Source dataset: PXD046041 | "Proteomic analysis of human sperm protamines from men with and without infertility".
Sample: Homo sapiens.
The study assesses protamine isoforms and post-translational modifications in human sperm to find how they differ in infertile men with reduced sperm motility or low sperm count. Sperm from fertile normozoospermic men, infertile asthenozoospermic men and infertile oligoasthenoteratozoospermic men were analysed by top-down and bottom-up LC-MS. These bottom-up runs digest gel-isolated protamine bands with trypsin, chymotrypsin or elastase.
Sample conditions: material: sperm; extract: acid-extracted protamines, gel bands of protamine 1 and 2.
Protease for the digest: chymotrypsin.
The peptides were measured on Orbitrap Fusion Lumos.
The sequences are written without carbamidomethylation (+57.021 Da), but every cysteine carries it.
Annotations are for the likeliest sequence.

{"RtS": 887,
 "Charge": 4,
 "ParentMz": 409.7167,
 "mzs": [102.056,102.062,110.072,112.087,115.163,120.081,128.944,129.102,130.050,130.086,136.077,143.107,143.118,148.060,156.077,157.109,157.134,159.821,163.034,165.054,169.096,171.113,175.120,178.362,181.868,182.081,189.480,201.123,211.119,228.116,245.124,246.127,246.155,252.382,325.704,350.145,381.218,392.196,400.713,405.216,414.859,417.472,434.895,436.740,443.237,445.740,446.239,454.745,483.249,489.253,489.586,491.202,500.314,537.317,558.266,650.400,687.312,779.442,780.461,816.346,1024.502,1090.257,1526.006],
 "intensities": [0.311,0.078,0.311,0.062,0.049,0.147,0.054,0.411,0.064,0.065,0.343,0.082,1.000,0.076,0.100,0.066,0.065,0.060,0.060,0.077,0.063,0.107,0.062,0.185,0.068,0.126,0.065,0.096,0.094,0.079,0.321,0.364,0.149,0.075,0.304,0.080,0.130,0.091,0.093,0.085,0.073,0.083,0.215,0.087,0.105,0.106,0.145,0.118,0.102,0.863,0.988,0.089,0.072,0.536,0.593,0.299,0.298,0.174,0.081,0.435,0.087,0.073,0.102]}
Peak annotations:
m/z 182.081: y1
m/z 537.317: y4
m/z 650.400: y5
m/z 325.704: y5(2+)
m/z 779.442: y6
m/z 454.745: y7(2+)
m/z 489.253: y13(3+)
m/z 171.113: b2
m/z 392.196: y3-NH3
m/z 445.740: y7-H2O(2+)
m/z 446.239: y7-NH3(2+)
m/z 143.118: a2
m/z 405.216: p-H2O(4+)
m/z 102.056: immonium E
m/z 112.087: immonium R-NH3
m/z 136.077: immonium Y
m/z 489.586: y13(3+) 13C
Possible peptides: {"GLARGASDEEIKRAY": 0.90}
Precursor mass error: +0.0 ppm | Backbone bonds with an ion: 6 of 14 | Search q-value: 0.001 | Protein match: DnaJ homolog subfamily B member 1 (DNAJB1, P25685) | Protein's organism: Homo sapiens